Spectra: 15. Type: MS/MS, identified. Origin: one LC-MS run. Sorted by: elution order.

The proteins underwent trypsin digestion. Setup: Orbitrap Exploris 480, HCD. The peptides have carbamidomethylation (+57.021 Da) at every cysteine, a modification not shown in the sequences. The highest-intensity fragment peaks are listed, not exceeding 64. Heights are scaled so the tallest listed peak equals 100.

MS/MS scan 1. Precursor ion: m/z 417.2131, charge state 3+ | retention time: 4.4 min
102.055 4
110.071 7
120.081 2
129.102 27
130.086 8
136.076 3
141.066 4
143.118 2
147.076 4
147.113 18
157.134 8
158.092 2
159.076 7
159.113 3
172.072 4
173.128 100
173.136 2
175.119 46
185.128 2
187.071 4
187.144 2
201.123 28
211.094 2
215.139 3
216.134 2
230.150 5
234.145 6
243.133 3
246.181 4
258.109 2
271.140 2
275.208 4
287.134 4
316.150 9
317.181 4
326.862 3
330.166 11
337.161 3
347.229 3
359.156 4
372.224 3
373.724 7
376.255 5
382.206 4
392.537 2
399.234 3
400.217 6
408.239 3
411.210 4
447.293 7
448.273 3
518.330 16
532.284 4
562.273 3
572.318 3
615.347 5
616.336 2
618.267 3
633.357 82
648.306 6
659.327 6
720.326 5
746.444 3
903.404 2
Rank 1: GEKKDDETLSK
Confidence in the match: 90%
Runners-up: none in contention
Modifications: none
Explained peaks: {"y1": 147.113, "y2": 234.145, "y3": 347.229, "y4": 448.273, "y9 2+": 532.284, "b2": 187.071, "b6 2+": 337.161, "b8": 903.404, "y1-H2O": 129.102, "y1-NH3": 130.086, "y2-H2O": 216.134, "a2": 159.076, "p-H2O 3+": 411.210, "immonium E": 102.055}

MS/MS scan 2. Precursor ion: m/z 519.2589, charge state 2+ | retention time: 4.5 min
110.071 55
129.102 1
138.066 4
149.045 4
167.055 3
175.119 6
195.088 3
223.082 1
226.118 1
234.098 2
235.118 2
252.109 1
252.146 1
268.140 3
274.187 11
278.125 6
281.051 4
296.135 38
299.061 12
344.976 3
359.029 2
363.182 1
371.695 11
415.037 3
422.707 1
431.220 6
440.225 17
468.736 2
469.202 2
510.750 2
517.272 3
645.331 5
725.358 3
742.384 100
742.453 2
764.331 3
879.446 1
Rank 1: TGHPQNEVR
Confidence in the match: 99%
Runners-up: none in contention
Modifications: none
Explained peaks: {"y1": 175.119, "y2": 274.187, "y4": 517.272, "y5": 645.331, "y6": 742.384, "y6 2+": 371.695, "y7": 879.446, "y7 2+": 440.225, "y8 2+": 468.736, "b3": 296.135, "b7": 764.331, "y6-NH3": 725.358, "y6-NH3 2+": 363.182, "y7-H2O 2+": 431.220, "b3-H2O": 278.125, "a3": 268.140, "p-NH3 2+": 510.750, "internal GH": 195.088, "internal PQ": 226.118, "internal HP": 235.118, "internal PQNE": 469.202, "immonium H": 110.071}

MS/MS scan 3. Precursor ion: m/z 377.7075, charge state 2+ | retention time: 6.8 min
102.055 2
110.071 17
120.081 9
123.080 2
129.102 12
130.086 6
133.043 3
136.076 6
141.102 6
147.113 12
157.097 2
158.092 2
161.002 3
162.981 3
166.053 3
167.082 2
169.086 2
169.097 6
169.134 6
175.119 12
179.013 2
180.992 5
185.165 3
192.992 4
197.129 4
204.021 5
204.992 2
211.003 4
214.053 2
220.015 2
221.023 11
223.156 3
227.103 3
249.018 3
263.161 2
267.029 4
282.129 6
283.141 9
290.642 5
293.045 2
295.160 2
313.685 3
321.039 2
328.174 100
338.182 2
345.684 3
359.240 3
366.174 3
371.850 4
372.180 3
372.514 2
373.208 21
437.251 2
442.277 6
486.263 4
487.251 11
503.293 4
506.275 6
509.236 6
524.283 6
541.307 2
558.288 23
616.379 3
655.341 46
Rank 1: VPANPEK
Confidence in the match: 99%
Runners-up: none in contention
Modifications: none
Explained peaks: {"y1": 147.113, "y3": 373.208, "y4": 487.251, "y5": 558.288, "y6": 655.341, "y6 2+": 328.174, "b2": 197.129, "y1-H2O": 129.102, "y1-NH3": 130.086, "a2": 169.134, "internal PA-CO": 141.102, "internal PA": 169.097, "internal PE": 227.103, "internal PAN": 283.141, "internal PANPE": 509.236, "immonium E": 102.055}

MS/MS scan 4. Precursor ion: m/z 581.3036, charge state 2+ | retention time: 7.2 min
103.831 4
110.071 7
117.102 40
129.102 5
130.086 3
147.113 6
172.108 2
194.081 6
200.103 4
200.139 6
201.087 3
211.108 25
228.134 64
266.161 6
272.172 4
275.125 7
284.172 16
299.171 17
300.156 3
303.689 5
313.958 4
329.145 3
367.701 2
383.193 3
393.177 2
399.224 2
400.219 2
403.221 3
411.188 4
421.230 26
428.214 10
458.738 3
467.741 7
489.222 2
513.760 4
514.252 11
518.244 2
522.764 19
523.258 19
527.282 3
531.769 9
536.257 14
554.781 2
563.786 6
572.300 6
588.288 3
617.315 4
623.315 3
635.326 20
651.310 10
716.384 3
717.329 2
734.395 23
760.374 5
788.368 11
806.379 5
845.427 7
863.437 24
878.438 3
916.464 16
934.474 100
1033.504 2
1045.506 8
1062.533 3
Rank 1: VQAEVVDHHK
Confidence in the match: 99%
Runners-up: none in contention
Modifications: none | Protein match: Large ribosomal subunit protein bL21 (rplU, A0AA37C238)
Explained peaks: {"y1": 147.113, "y2": 284.172, "y3": 421.230, "y4": 536.257, "y5": 635.326, "y6": 734.395, "y6 2+": 367.701, "y7": 863.437, "y8": 934.474, "y8 2+": 467.741, "y9": 1062.533, "y9 2+": 531.769, "b2": 228.134, "b3": 299.171, "b4": 428.214, "b5": 527.282, "b8": 878.438, "y1-H2O": 129.102, "y1-NH3": 130.086, "y2-H2O": 266.161, "y3-H2O": 403.221, "y4-H2O": 518.244, "y5-H2O": 617.315, "y6-H2O": 716.384, "y7-H2O": 845.427, "y8-H2O": 916.464, "y8-H2O 2+": 458.738, "y9-NH3": 1045.506, "y9-H2O 2+": 522.764, "y9-NH3 2+": 523.258, "b2-NH3": 211.108, "b4-NH3": 411.188, "a2": 200.139, "a4": 400.219, "p-H2O 2+": 572.300, "internal QA-CO": 172.108, "internal QA": 200.103, "internal AE": 201.087, "internal HH": 275.125, "internal AEV": 300.156, "internal QAE": 329.145, "internal AEVV": 399.224, "internal VDHH": 489.222, "immonium H": 110.071}

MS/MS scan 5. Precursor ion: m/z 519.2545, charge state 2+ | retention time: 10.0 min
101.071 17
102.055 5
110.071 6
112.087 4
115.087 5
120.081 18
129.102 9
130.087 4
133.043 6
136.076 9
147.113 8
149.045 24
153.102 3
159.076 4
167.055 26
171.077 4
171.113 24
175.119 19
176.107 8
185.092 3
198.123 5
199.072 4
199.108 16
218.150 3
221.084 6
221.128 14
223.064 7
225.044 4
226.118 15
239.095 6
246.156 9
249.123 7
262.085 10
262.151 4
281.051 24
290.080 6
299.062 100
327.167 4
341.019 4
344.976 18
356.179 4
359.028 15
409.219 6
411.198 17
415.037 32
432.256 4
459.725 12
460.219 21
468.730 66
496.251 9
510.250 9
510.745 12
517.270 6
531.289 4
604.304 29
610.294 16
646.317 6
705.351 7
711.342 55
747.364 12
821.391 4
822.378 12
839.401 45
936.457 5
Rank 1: TPQTNSYAR
Confidence in the match: 99%
Runners-up: none in contention
Modifications: none
Explained peaks: {"y1": 175.119, "y2": 246.156, "y3": 409.219, "y4": 496.251, "y5": 610.294, "y6": 711.342, "y6 2+": 356.179, "y7": 839.401, "y8": 936.457, "y8 2+": 468.730, "b2": 199.108, "b3": 327.167, "y7-H2O": 821.391, "y7-NH3": 822.378, "y7-H2O 2+": 411.198, "y8-H2O 2+": 459.725, "y8-NH3 2+": 460.219, "a2": 171.113, "p-H2O 2+": 510.250, "p-NH3 2+": 510.745, "internal PQ-CO": 198.123, "internal PQ": 226.118, "immonium Q": 101.071, "immonium R-NH3": 112.087, "immonium Y": 136.076}

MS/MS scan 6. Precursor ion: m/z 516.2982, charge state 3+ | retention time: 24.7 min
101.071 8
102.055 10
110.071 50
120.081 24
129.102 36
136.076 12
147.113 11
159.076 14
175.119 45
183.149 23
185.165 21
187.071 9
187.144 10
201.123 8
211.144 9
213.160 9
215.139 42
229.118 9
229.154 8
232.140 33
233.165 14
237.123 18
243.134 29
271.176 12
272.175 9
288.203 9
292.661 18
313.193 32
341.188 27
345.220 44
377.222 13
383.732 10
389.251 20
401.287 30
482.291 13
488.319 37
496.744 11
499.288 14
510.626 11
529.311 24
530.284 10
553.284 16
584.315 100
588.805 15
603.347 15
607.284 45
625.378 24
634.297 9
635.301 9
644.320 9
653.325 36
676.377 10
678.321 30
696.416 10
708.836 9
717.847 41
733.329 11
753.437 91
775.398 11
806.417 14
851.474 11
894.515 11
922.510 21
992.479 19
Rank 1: LREGQPIGAHVTLR
Confidence in the match: 99%
Runners-up: none in contention
Modifications: none | Protein match: Large ribosomal subunit protein uL5 (rplE, A0A2A2UIN3)
Explained peaks: {"y1": 175.119, "y2": 288.203, "y3": 389.251, "y4": 488.319, "y5": 625.378, "y5 2+": 313.193, "y6": 696.416, "y7": 753.437, "y7 2+": 377.222, "y9 2+": 482.291, "b5": 584.315, "b5 2+": 292.661, "b6 2+": 341.188, "b8": 851.474, "b9": 922.510, "b10 2+": 530.284, "y2-NH3": 271.176, "a9": 894.515, "p-NH3 3+": 510.626, "internal EG-CO": 159.076, "internal PI-CO": 183.149, "internal EG": 187.071, "internal TL-CO": 187.144, "internal VT": 201.123, "internal PI": 211.144, "internal TL": 215.139, "immonium Q": 101.071, "immonium E": 102.055, "immonium H": 110.071}

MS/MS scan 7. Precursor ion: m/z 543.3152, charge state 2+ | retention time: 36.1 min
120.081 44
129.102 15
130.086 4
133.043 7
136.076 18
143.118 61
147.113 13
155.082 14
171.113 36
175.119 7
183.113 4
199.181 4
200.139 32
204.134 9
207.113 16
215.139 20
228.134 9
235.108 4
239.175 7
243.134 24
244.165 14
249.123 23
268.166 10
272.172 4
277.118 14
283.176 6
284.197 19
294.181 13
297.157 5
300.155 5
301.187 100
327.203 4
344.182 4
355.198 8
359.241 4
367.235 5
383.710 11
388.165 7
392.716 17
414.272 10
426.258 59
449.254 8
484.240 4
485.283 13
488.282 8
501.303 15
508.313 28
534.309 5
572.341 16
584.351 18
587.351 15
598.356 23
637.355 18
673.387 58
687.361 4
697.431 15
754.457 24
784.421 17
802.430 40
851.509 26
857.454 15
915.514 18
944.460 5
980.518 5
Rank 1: GLLETASLPGK
Confidence in the match: 99%
Runners-up: none in contention
Modifications: none | Protein match: DNA gyrase subunit B (gyrB, D6BBQ6)
Explained peaks: {"y1": 147.113, "y2": 204.134, "y3": 301.187, "y4": 414.272, "y5": 501.303, "y6": 572.341, "y7": 673.387, "y8": 802.430, "y9": 915.514, "b2": 171.113, "b3": 284.197, "y1-H2O": 129.102, "y1-NH3": 130.086, "y3-H2O": 283.176, "y8-H2O": 784.421, "y8-H2O 2+": 392.716, "y9-H2O 2+": 449.254, "a2": 143.118, "p-H2O 2+": 534.309, "internal PG": 155.082, "internal LE-CO": 215.139, "internal LE": 243.134, "internal LPG": 268.166, "internal LET": 344.182, "internal SLPG": 355.198}
Likely interfering peptide: EAHHIVGEAVVEAIR (3+), giving y1 175.119, y3 359.241, y4 488.282, y5 587.351, b6 687.361, b9 944.460

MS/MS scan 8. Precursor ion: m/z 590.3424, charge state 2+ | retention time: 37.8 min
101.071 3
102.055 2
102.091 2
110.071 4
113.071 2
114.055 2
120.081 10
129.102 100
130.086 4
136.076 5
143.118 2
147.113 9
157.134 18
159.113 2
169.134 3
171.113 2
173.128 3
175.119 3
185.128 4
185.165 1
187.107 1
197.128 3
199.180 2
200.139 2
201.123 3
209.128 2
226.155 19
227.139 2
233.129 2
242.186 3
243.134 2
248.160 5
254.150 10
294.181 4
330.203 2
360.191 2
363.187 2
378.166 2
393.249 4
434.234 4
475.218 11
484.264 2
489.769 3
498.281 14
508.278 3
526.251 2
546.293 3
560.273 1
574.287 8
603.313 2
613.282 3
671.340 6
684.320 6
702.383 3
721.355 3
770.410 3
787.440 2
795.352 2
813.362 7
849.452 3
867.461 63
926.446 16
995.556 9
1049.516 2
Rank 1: AIKPVYDVFK
Confidence in the match: 99%
Runners-up: none in contention
Modifications: none
Explained peaks: {"y1": 147.113, "y2": 294.181, "y3": 393.249, "y4": 508.278, "y5": 671.340, "y6": 770.410, "y7": 867.461, "y7 2+": 434.234, "y8": 995.556, "y8 2+": 498.281, "b2": 185.128, "b7": 787.440, "y1-H2O": 129.102, "y1-NH3": 130.086, "y7-H2O": 849.452, "y8-NH3 2+": 489.769, "a2": 157.134, "internal PVY": 360.191, "internal VYD": 378.166, "internal PVYD": 475.218, "internal PVYDV": 574.287, "internal PVYDVF": 721.355, "immonium F": 120.081, "immonium Y": 136.076}

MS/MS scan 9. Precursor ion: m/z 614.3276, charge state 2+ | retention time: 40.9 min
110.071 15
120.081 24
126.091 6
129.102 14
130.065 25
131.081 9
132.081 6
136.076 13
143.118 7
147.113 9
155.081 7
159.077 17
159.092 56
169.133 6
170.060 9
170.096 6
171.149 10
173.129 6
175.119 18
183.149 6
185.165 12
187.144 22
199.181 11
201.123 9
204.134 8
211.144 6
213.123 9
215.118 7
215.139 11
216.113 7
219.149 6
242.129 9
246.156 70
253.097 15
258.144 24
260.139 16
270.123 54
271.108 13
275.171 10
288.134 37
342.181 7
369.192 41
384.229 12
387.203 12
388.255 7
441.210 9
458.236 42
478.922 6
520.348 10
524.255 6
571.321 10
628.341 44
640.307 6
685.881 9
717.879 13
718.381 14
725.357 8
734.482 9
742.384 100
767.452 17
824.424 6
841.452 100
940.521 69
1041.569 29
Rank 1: WTVVNGLPDAR
Confidence in the match: 99%
Runners-up: none in contention
Modifications: none
Explained peaks: {"y1": 175.119, "y2": 246.156, "y4": 458.236, "y5": 571.321, "y6": 628.341, "y7": 742.384, "y8": 841.452, "y9": 940.521, "y10": 1041.569, "b2": 288.134, "b3": 387.203, "y4-NH3": 441.210, "y7-NH3": 725.357, "y8-NH3": 824.424, "b2-H2O": 270.123, "b3-H2O": 369.192, "b6-NH3": 640.307, "a2": 260.139, "internal TV-CO": 173.129, "internal LP-CO": 183.149, "internal TV": 201.123, "internal LP": 211.144, "immonium W": 159.092}

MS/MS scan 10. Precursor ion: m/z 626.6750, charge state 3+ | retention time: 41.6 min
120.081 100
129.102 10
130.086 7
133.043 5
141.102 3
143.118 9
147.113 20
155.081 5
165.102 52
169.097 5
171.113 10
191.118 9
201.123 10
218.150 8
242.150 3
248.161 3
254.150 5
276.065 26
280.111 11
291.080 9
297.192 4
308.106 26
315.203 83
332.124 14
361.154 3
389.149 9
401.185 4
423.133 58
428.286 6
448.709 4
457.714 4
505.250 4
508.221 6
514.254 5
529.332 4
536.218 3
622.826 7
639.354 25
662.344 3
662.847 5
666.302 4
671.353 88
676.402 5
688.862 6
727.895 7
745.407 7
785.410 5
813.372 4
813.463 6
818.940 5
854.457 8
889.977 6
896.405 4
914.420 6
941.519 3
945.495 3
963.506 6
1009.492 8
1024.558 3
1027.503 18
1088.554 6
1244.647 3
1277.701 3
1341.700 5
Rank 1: VAAFINAPSRDEVIFTK
Confidence in the match: 90%
Runners-up: none in contention
Modifications: none | Protein match: cysteine desulfurase (csd, A0A126Y9J0)
Explained peaks: {"y1": 147.113, "y2": 248.161, "y12 2+": 688.862, "y13 2+": 745.407, "y14 2+": 818.940, "y15 2+": 854.457, "y16 2+": 889.977, "b2": 171.113, "b3": 242.150, "y1-H2O": 129.102, "y1-NH3": 130.086, "a2": 143.118, "immonium F": 120.081}
Likely interfering peptide: FCDLPGVM[Oxidation]QHFTIPAK (3+), giving y2 218.150, b2 308.106, y3 315.203, b3 423.133, y4 428.286, y5 529.332, b4 536.218, y6 676.402, y7 813.463, y8 941.519, y9 1088.554, y11 1244.647, y12 1341.700

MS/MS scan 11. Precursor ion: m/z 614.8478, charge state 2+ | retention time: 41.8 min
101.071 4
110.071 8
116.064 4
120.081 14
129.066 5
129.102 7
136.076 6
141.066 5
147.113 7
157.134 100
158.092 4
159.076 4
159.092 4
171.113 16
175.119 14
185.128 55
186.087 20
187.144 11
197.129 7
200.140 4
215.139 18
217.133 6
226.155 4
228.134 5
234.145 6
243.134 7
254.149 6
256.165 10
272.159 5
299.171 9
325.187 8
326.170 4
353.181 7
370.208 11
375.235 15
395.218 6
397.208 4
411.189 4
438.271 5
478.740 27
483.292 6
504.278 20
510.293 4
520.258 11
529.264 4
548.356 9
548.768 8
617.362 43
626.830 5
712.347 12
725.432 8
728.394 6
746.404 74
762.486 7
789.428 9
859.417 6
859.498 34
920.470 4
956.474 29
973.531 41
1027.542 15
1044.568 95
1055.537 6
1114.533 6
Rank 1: AIANLEIESLR
Confidence in the match: 99%
Runners-up: none in contention
Modifications: none
Explained peaks: {"y1": 175.119, "y3": 375.235, "y4": 504.278, "y5": 617.362, "y6": 746.404, "y8": 973.531, "y9": 1044.568, "b2": 185.128, "b3": 256.165, "b4": 370.208, "b5": 483.292, "y1-NH3": 158.092, "y6-H2O": 728.394, "y9-NH3": 1027.542, "b4-NH3": 353.181, "a2": 157.134, "internal AN": 186.087, "internal NL-CO": 200.140, "internal LE-CO": 215.139, "internal NL": 228.134, "internal LE": 243.134, "internal IAN": 299.171}

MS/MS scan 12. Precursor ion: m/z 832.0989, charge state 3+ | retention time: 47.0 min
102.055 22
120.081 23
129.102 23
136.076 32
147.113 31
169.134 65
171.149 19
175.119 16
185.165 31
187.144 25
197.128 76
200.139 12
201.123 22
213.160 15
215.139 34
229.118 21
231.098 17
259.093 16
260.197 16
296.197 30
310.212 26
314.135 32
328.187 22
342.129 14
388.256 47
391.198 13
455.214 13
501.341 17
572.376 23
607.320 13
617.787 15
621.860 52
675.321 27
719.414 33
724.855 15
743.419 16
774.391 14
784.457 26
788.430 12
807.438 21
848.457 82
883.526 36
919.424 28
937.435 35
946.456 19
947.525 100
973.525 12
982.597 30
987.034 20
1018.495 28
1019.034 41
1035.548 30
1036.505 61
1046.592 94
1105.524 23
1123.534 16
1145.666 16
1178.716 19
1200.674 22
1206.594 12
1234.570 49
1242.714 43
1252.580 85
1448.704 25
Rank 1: EETLAQHGAVSEPVVVEM[Oxidation]AIGALK
Confidence in the match: 99%
Runners-up: none in contention
Modifications: oxidation on M18
Explained peaks: {"y1": 147.113, "y2": 260.197, "y4": 388.256, "y5": 501.341, "y6": 572.376, "y7": 719.414, "y8": 848.457, "y9": 947.525, "y10": 1046.592, "y11": 1145.666, "y12": 1242.714, "y12 2+": 621.860, "b2": 259.093, "b9": 937.435, "b10": 1036.505, "b11": 1123.534, "b12": 1252.580, "b13 2+": 675.321, "b14": 1448.704, "b14 2+": 724.855, "b15 2+": 774.391, "y1-H2O": 129.102, "y8-CH4SO": 784.457, "y9-CH4SO": 883.526, "y10-CH4SO": 982.597, "y12-CH4SO": 1178.716, "b3-H2O": 342.129, "b4-H2O": 455.214, "b9-H2O": 919.424, "b10-H2O": 1018.495, "b11-H2O": 1105.524, "b12-H2O": 1234.570, "b12-H2O 2+": 617.787, "a1": 102.055, "a2": 231.098, "internal PV-CO": 169.134, "internal TL-CO": 187.144, "internal PV": 197.128, "internal VE-CO": 201.123, "internal TL": 215.139, "internal VE": 229.118, "internal PVV": 296.197, "internal SEP": 314.135, "internal VVE": 328.187}

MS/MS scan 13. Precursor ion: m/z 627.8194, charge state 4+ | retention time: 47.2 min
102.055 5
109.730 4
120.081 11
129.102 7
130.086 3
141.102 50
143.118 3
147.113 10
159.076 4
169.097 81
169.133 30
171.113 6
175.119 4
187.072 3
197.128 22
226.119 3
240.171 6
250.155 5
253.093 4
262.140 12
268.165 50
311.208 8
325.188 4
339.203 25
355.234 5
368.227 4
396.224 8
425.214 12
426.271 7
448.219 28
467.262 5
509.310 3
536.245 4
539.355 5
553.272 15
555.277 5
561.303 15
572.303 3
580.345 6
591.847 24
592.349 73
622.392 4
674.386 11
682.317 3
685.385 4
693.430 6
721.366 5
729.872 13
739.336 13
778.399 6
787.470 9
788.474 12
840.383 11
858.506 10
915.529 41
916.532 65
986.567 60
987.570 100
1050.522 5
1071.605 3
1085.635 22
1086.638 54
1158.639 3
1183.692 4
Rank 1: DKTLNINFFIHDPITGEQYSR
Confidence in the match: 90%
Runners-up: none in contention
Modifications: none | Protein match: Glutamine synthetase (glnA, D6AXW4)
Explained peaks: {"y1": 175.119, "y3": 425.214, "y4": 553.272, "y5": 682.317, "y6": 739.336, "y7": 840.383, "y9": 1050.522, "b5": 572.303, "b6": 685.385, "b12 2+": 729.872, "b13 2+": 778.399, "y4-NH3": 536.245, "b2-H2O": 226.119, "b5-NH3": 555.277, "immonium E": 102.055, "immonium F": 120.081}
Likely interfering peptide: APVAGALLIWDK (2+), giving y1 147.113, b2 169.097, y2 262.140, b3 268.165, b4 339.203, b5 396.224, y3 448.219, b6 467.262, y4 561.303, b7 580.345, y5 674.386, b8 693.430, y6 787.470, y7 858.506, y8 915.529, y9 986.567, y10 1085.635

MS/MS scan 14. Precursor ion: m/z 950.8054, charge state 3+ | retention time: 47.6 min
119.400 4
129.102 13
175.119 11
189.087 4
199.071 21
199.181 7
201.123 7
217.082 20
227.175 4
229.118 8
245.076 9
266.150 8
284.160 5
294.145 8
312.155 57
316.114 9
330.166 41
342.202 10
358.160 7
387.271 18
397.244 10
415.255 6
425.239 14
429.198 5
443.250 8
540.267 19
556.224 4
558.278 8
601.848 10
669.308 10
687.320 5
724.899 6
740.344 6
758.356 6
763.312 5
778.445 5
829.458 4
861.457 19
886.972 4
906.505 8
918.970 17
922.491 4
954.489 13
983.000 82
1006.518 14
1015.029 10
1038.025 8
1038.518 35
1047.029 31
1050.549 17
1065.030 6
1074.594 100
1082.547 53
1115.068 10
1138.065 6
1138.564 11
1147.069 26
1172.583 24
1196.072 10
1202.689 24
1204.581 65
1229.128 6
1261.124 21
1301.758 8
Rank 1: ESLLDEAQGADCLM[Oxidation]VKPAGAYLDIVR
Confidence in the match: 99%
Runners-up: none in contention
Modifications: oxidation on M14
Explained peaks: {"y1": 175.119, "y3": 387.271, "y6": 778.445, "y8": 906.505, "y10": 1074.594, "y11": 1202.689, "y11 2+": 601.848, "y12": 1301.758, "y13 2+": 724.899, "y15 2+": 861.457, "y16 2+": 918.970, "y17 2+": 954.489, "y18 2+": 983.000, "y19 2+": 1047.029, "y20 2+": 1082.547, "y21 2+": 1147.069, "y22 2+": 1204.581, "y23 2+": 1261.124, "b2": 217.082, "b3": 330.166, "b4": 443.250, "b5": 558.278, "b6": 687.320, "b7": 758.356, "y15-CH4SO 2+": 829.458, "y16-CH4SO 2+": 886.972, "y17-CH4SO 2+": 922.491, "y19-CH4SO 2+": 1015.029, "y19-H2O 2+": 1038.025, "y19-NH3 2+": 1038.518, "y20-CH4SO 2+": 1050.549, "y21-CH4SO 2+": 1115.068, "y21-H2O 2+": 1138.065, "y21-NH3 2+": 1138.564, "y22-CH4SO 2+": 1172.583, "y22-NH3 2+": 1196.072, "y23-CH4SO 2+": 1229.128, "b2-H2O": 199.071, "b3-H2O": 312.155, "b5-H2O": 540.267, "b6-H2O": 669.308, "b7-H2O": 740.344, "a2": 189.087, "a4": 415.255, "internal LL-CO": 199.181, "internal SL": 201.123, "internal LL": 227.175, "internal LD": 229.118, "internal DE": 245.076, "internal DEA": 316.114, "internal LLD": 342.202, "internal LDE": 358.160, "internal LDEA": 429.198}

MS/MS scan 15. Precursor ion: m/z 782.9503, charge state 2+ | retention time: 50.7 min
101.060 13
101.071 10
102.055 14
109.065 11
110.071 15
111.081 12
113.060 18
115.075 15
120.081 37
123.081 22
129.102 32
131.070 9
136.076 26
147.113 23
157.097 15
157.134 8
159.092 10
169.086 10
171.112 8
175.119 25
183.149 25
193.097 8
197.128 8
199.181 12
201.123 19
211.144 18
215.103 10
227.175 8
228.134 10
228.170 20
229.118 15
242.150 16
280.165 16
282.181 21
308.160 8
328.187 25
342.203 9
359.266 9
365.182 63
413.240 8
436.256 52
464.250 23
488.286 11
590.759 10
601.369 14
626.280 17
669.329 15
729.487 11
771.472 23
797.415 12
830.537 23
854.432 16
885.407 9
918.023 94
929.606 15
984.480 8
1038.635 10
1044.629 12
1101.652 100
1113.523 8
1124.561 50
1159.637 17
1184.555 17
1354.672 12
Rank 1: [Gln->pyro-Glu]-QPVGVGDVTSGLLLVK
Confidence in the match: 99%
Runners-up: none in contention
Modifications: cyclisation to pyroglutamate on the N-terminus
Explained peaks: {"y1": 147.113, "y3": 359.266, "y7": 729.487, "y8": 830.537, "y9": 929.606, "y10": 1044.629, "y11": 1101.652, "b3": 308.160, "b4": 365.182, "b5": 464.250, "y1-H2O": 129.102, "y2-H2O": 228.170, "a3": 280.165, "a5": 436.256, "immonium Q": 101.071}